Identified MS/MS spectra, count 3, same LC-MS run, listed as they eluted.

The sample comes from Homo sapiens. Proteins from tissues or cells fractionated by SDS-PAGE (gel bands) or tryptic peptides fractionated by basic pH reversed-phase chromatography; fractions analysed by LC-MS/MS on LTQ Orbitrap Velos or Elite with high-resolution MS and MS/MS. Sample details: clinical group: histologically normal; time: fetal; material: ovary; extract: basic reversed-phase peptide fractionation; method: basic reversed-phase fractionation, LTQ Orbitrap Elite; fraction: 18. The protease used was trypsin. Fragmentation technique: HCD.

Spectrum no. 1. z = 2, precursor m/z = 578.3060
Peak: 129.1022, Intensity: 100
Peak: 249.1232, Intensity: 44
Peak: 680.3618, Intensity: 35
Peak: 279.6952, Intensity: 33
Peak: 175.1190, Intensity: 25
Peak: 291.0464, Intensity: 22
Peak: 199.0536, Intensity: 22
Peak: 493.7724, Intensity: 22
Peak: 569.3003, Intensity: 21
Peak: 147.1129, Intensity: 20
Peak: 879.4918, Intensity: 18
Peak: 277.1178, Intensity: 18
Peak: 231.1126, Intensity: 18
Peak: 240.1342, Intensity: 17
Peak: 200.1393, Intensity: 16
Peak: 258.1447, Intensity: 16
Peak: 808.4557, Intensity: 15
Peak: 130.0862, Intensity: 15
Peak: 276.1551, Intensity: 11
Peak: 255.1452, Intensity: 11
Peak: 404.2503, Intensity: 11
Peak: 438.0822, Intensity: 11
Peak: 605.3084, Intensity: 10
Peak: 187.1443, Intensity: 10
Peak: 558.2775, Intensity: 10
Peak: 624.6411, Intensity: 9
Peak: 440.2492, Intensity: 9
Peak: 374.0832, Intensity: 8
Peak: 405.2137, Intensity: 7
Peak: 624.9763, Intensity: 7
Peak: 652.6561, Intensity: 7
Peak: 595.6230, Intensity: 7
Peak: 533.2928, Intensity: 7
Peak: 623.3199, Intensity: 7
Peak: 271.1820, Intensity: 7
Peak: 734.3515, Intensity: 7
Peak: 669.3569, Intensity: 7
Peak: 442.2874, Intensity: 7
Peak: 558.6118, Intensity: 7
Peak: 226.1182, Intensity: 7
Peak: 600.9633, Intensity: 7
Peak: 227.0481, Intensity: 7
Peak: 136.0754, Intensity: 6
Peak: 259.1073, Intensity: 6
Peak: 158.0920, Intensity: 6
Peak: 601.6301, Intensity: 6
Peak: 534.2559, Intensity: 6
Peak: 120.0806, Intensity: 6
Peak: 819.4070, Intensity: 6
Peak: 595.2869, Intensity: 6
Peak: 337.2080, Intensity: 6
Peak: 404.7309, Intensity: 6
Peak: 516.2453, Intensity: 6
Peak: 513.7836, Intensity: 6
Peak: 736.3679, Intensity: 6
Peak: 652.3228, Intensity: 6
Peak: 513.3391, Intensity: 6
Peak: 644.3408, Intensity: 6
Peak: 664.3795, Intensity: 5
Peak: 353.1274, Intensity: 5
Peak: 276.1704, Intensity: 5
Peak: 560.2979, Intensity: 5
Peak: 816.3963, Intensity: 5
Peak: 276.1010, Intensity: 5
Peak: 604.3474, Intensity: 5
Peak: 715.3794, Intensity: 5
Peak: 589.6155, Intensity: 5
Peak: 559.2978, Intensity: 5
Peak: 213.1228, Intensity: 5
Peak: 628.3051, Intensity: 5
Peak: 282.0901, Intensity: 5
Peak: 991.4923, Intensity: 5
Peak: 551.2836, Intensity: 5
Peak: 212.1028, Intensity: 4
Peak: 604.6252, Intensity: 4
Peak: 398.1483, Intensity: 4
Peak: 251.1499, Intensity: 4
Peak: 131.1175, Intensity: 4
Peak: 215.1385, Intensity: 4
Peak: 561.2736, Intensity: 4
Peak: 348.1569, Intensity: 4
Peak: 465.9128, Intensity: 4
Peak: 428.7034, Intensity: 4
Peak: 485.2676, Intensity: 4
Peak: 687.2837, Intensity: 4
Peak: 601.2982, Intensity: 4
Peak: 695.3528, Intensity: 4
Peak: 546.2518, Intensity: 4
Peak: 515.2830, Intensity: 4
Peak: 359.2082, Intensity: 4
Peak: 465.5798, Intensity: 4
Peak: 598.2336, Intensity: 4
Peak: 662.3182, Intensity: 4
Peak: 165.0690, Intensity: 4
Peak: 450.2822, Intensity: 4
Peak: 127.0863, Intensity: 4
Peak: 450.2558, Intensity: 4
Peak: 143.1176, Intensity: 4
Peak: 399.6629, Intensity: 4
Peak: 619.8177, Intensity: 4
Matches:
- EFAKFEKEK | 99%
Share of listed intensity explained: 44%
Protein's organism: Homo sapiens
Measured neutral mass: 1154.597 Da
Ion assignments:
147.11 y1
276.16 y2
404.25 y3
533.29 y4
680.36 y5
808.46 y6
404.73 y6++
879.49 y7
440.25 y7++
513.78 y8++
277.12 b2
348.16 b3
623.32 b5
129.10 y1-H2O
130.09 y1-NH3
258.14 y2-H2O
515.28 y4-H2O
259.11 b2-H2O
605.31 b5-H2O
734.35 b6-H2O
991.49 b8-H2O
249.12 a2
569.30 precursor-H2O++
405.21 int KFE
534.26 int FEKE
120.08 F immonium

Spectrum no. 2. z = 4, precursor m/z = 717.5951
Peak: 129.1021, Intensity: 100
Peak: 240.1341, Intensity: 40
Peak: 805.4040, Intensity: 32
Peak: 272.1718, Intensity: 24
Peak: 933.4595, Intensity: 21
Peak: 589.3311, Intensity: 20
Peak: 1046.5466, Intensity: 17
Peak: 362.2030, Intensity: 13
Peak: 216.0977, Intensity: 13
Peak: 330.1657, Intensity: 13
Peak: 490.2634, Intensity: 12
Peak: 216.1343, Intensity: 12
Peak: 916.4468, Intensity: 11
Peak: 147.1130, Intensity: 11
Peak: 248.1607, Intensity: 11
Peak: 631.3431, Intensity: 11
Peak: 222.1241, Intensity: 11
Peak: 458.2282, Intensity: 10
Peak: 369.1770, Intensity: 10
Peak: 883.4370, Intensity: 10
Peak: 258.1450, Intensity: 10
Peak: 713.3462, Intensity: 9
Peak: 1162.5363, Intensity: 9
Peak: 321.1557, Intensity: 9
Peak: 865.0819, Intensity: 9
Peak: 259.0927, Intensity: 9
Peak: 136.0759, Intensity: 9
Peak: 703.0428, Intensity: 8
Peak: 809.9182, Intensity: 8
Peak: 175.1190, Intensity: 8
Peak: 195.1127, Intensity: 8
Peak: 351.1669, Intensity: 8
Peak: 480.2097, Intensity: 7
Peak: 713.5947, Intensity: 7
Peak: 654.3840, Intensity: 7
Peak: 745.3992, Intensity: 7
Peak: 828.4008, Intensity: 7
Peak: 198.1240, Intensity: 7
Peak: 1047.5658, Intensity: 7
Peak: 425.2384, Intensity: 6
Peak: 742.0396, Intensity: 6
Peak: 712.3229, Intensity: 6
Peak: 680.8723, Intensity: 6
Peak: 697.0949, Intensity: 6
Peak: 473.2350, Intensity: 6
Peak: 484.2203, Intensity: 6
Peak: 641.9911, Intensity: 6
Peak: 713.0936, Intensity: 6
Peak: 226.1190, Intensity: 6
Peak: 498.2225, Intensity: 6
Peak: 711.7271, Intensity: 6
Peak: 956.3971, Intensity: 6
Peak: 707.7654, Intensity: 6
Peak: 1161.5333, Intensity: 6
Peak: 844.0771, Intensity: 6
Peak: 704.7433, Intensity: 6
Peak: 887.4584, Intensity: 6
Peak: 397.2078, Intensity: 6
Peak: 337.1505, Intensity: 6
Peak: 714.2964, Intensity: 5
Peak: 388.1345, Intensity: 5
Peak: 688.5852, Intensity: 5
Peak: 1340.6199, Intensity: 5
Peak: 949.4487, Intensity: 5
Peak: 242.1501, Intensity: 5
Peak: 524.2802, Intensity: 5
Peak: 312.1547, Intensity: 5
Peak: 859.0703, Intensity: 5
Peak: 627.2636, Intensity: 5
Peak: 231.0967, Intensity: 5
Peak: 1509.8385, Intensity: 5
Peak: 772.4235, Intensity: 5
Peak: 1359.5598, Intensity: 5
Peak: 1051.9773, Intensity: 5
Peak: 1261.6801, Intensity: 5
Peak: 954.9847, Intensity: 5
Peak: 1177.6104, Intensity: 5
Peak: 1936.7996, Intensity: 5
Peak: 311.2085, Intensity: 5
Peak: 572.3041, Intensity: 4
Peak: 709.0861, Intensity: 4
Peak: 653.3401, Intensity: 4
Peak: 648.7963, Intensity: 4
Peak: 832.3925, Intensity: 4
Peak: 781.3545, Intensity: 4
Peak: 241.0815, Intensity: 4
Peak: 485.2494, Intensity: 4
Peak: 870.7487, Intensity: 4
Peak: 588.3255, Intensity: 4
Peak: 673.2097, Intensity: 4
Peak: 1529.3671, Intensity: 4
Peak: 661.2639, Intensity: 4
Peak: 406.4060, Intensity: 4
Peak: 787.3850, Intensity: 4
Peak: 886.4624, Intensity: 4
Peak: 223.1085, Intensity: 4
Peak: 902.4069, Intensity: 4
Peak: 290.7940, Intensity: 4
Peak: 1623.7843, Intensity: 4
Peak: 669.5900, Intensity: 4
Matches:
- EKEEESQNKM[Oxidation]EEVSKLQSEVQNTK | 99%
Share of listed intensity explained: 51%
Protein's organism: Homo sapiens
Measured neutral mass: 2866.351 Da
Ion assignments:
147.11 y1
248.16 y2
362.20 y3
490.26 y4
589.33 y5
805.40 y7
933.46 y8
1046.55 y9
1261.68 y11
631.34 y11++
680.87 y12++
745.40 y13++
809.92 y14++
883.44 y15++
870.75 y22+++
258.15 b2
129.10 y1-H2O
473.24 y4-NH3
572.30 y5-NH3
787.39 y7-H2O
916.45 y8-NH3
458.23 y8-H2O++
240.13 b2-H2O
369.18 b3-H2O
498.22 b4-H2O
627.26 b5-H2O
714.30 b6-H2O
956.40 b8-H2O
902.41 b15-H2O++
713.09 precursor-H2O++++
713.35 precursor-NH3++++
388.13 int EEE
713.59 precursor-NH3++++ isotope

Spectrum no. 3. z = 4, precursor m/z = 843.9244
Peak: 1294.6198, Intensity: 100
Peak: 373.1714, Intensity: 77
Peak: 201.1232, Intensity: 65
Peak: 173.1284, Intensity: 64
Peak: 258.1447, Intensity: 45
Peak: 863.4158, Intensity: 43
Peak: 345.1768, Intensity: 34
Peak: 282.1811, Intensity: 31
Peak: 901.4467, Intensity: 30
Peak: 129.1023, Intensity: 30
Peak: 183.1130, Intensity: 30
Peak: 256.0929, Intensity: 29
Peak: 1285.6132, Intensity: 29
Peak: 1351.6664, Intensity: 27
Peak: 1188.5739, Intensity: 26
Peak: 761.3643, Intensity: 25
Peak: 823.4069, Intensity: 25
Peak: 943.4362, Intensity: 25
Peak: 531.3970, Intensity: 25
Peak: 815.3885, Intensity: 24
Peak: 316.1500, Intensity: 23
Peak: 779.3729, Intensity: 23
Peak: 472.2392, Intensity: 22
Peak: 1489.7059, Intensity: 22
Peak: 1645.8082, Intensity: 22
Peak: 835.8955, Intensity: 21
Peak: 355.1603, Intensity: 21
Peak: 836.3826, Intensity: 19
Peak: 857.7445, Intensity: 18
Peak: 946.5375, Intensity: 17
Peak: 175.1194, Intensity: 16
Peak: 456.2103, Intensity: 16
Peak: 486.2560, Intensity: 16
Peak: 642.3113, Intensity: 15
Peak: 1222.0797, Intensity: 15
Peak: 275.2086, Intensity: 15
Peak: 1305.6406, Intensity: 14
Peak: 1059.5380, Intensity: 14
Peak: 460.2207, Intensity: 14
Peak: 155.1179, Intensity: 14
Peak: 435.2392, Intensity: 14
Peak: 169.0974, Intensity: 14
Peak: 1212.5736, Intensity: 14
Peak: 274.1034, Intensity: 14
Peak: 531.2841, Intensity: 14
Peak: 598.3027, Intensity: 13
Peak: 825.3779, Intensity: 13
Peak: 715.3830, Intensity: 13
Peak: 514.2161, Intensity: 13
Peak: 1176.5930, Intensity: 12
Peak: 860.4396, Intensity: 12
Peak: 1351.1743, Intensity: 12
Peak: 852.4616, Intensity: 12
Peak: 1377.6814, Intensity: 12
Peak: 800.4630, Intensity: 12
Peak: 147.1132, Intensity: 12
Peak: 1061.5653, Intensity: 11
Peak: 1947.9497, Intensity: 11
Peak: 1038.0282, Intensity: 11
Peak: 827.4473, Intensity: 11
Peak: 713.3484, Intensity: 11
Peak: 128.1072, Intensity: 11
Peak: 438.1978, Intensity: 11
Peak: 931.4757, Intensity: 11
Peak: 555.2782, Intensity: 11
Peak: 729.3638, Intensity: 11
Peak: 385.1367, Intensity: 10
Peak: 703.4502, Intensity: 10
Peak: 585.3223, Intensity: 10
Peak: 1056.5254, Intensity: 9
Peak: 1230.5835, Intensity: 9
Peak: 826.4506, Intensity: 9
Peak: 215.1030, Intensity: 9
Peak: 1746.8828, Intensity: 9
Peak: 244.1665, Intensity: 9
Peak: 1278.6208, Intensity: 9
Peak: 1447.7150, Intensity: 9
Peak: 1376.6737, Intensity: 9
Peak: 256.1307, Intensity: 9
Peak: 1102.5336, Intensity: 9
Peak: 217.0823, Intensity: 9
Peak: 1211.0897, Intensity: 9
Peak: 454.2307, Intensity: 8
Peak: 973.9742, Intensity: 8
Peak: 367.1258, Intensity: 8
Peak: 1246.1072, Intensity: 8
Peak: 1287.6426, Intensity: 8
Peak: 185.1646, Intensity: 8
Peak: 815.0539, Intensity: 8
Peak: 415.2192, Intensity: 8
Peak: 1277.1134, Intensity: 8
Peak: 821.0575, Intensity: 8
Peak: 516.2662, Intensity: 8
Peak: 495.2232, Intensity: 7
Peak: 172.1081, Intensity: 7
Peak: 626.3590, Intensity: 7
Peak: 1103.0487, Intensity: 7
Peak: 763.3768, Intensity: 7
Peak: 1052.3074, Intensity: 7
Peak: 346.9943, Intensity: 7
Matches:
- VTVDTGVIPASEEKAETPTAAEDDNEGDKKKK | 99%
Share of listed intensity explained: 54%
Protein's organism: Homo sapiens
Measured neutral mass: 3371.668 Da
Ion assignments:
147.11 y1
275.21 y2
531.40 y4
703.45 y6
946.54 y8
1061.57 y9
531.28 y9++
1176.59 y10
1305.64 y11
1376.67 y12
1447.72 y13
1645.81 y15
823.41 y15++
1746.88 y16
973.97 y18++
1038.03 y19++
1102.53 y20++
1246.11 y23++
1294.62 y24++
863.42 y24+++
1351.17 y25++
201.12 b2
415.22 b4
516.27 b5
129.10 y1-H2O
1287.64 y11-H2O
1285.61 y24-H2O++
183.11 b2-H2O
282.18 b3-H2O
555.28 b6-H2O
173.13 a2
256.09 int DTG-H2O
256.13 int PAS
258.14 int TGV
274.10 int DTG
316.15 int TVD
373.17 int VDTG
514.22 int PASEE
642.31 int PASEEK
1351.67 y25++ isotope
1377.68 y12 isotope